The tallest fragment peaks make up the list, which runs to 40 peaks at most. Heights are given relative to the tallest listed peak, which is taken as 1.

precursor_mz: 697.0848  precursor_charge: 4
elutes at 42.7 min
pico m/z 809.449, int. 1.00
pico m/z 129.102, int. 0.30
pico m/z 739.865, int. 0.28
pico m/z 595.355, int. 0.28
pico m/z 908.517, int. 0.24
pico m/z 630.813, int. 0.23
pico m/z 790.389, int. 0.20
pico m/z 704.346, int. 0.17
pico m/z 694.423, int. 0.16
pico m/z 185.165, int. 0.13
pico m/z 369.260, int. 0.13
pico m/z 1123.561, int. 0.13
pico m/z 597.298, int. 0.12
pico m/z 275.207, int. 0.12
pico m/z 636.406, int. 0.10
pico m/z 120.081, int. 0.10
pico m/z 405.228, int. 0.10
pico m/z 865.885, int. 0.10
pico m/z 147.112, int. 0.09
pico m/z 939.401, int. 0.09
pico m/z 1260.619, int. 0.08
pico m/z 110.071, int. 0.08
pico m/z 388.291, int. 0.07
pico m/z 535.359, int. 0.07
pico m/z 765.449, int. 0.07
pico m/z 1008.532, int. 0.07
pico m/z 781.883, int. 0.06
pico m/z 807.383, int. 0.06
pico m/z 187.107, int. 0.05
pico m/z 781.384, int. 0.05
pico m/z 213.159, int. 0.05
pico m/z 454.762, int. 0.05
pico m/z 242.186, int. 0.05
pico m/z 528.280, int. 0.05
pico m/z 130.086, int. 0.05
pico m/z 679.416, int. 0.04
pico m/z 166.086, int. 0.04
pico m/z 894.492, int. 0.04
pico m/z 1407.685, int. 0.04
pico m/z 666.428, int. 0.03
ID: LVRPEVDVM[+15.9949]C[+47.9847]TAFHDNEETFLKK
Probability: 0.90
Next best: n/a
Mods: oxidation on M9 and trioxidation on C10
Elemental formula: C120H189N31O41S2
Cleavages seen: 20 of 22
Order not shown by the fragments: L1-V2, P4-E5
Peaks accounted for:
110.07 → H immonium
120.08 → F immonium
129.10 → y1-H2O
130.09 → y1-NH3
147.11 → y1
185.17 → a2
213.16 → b2
242.19 → int(LK)
275.21 → y2
369.26 → b3
388.29 → y3
405.23 → b7 2+
454.76 → b8 2+
528.28 → b9 2+
535.36 → y4
595.36 → b5
630.81 → y10 2+
636.41 → y5
666.43 → a6
694.42 → b6
704.35 → y11 2+
739.87 → y12 2+
765.45 → y6
781.38 → y13-H2O 2+
781.88 → y13-NH3 2+
790.39 → y13 2+
809.45 → b7
865.89 → y14 2+
894.49 → y7
908.52 → b8
939.40 → y15 2+
1008.53 → y8
1123.56 → y9
1260.62 → y10
1407.69 → y11

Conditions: Taxon: Homo sapiens. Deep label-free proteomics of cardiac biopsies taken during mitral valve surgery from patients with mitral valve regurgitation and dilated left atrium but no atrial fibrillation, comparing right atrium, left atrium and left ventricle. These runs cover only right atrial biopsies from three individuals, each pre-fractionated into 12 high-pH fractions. Recorded for this sample: material: right atrium biopsy; clinical group: mitral valve regurgitation; fraction: 11. The proteins had been digested by trypsin. Acquired on Q Exactive with HCD.